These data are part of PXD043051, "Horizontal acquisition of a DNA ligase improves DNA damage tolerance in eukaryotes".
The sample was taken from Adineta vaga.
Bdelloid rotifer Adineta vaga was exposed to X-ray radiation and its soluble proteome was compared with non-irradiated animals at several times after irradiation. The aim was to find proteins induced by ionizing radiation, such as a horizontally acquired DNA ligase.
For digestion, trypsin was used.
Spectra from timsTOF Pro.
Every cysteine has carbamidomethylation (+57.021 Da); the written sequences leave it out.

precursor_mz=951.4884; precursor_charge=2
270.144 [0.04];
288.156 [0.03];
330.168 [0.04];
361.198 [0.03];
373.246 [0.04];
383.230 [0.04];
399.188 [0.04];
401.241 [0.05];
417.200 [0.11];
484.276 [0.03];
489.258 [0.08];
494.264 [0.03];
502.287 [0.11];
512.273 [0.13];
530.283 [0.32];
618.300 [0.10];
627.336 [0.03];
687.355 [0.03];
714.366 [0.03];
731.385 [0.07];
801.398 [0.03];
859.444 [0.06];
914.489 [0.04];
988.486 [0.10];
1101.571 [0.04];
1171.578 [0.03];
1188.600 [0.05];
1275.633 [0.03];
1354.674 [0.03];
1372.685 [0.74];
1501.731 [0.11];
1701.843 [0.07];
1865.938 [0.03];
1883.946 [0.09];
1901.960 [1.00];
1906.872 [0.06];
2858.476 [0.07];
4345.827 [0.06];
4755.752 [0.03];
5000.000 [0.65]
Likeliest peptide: LSSIEPSSLEQLEQWR 0.99
PTMs: none
Elemental formula: C83H132N22O29
Calculated mass: 1900.9531 Da
Explained intensity: 77%
Bond coverage: 13 of 15
Observed mass: 1900.962 Da
Order not fixed by the main ion series: L1-S2, W15-R16
Matched peaks: 361.198: y2; 489.258: y3; 618.300: y4; 731.385: y5; 859.444: y6; 988.486: y7; 1101.571: y8; 1188.600: y9; 1275.633: y10; 1372.685: y11; 1501.731: y12; 1701.843: y14; 288.156: b3; 401.241: b4; 530.283: b5; 627.336: b6; 714.366: b7; 801.398: b8; 914.489: b9; 1171.578: b11; 1354.674: y11-H2O; 270.144: b3-H2O; 383.230: b4-H2O; 512.273: b5-H2O; 373.246: a4; 502.287: a5; 1901.960: p; 330.168: int SIE; 417.200: int SSIE; 484.276: int LEQL